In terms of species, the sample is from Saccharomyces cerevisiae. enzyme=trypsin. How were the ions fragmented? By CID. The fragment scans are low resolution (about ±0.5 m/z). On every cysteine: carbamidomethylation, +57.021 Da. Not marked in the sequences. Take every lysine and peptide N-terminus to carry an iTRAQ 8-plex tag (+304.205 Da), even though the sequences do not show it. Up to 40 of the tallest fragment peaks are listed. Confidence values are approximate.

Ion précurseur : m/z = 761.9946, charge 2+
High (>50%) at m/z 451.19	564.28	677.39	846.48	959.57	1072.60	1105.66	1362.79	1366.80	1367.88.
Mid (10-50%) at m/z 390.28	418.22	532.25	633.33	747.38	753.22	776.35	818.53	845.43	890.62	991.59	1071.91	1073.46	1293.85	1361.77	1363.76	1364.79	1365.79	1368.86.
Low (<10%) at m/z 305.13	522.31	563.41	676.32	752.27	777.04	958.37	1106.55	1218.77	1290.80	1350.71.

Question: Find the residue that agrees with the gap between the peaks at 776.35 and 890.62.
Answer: It works out to 114.27, which fits asparagine (N) (residue mass 114.04).

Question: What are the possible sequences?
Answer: LNTNVILK
Estimated probability: 0.99

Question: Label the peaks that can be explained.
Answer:
mz,ion
451.19,y_1
564.28,y_2
677.39,y_3
776.35,y_4
890.62,y_5
991.59,y_6
1105.66,y_7
418.22,b_1
532.25,b_2
633.33,b_3
747.38,b_4
846.48,b_5
959.57,b_6
1072.60,b_7
390.28,a_1
818.53,a_5
753.22,p-H2O²⁺
1073.46,b_7 iso1
1106.55,y_7 iso1

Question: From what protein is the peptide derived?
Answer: Threonine dehydratase, mitochondrial (ILV1, P00927), residues 91 to 98.

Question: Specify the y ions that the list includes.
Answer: y1, y2, y3, y4, y5, y6 and y7.

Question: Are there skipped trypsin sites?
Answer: Zero.